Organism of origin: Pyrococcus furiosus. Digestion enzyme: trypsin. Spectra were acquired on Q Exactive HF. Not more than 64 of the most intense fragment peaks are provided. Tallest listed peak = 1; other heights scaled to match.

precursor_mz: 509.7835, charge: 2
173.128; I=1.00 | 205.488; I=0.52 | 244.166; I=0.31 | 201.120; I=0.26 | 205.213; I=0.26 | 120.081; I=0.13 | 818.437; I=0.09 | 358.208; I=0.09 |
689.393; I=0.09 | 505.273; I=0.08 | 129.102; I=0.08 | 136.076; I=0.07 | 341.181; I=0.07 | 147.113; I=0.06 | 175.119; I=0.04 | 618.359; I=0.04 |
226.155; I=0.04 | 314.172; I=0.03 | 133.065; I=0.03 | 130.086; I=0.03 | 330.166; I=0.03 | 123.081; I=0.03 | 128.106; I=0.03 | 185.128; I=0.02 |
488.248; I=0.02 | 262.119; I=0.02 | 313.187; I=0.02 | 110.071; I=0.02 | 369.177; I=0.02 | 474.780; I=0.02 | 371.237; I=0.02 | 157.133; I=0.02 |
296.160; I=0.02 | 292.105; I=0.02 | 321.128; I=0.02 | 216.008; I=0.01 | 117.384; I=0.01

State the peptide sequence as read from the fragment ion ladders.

For precursor m/z 509.7835 and charge 2+: neutral mass 1017.552 Da.

From the C-terminus, the y series, with water plus one proton (19.018) as its origin:
y1 147.113: +128.095 = K
y2 244.166: +97.053 = P
y3 358.208: +114.042 = N
y4 505.273: +147.065 = F
y5 618.359: +113.086 = L/I
y6 689.393: +71.034 = A
y7 818.437: +129.044 = E
From: last y ion; to: whole peptide (MH+); difference: 200.12 = possibly L/I + S, or T + V

Beginning at a proton (1.007), read the b ions from the N-terminus:
b2 201.120: +200.113 = possibly L/I + S, or T + V
b3 330.166: +129.046 = E

Putting the steps together: [200.113 Da]EALFNPK. This is not a full sequence. Each L may be isoleucine.

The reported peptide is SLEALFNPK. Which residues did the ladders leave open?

SL accounts for the 200.113 gap (calc. 200.116).
The peptide's calculated mass is 1017.549 Da.

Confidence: confident
Matched peaks: 120.08 -> immonium F, 129.10 -> y1-H2O, 130.09 -> y1-NH3, 147.11 -> y1, 157.13 -> internal-AL-CO, 173.13 -> a2, 185.13 -> internal-AL, 201.12 -> b2, 226.16 -> y2-H2O, 244.17 -> y2, 262.12 -> internal-FN, 296.16 -> internal-LEA-H2O, 314.17 -> internal-LEA, 330.17 -> b3, 341.18 -> y3-NH3, 358.21 -> y3, 488.25 -> y4-NH3, 505.27 -> y4, 618.36 -> y5, 689.39 -> y6, 818.44 -> y7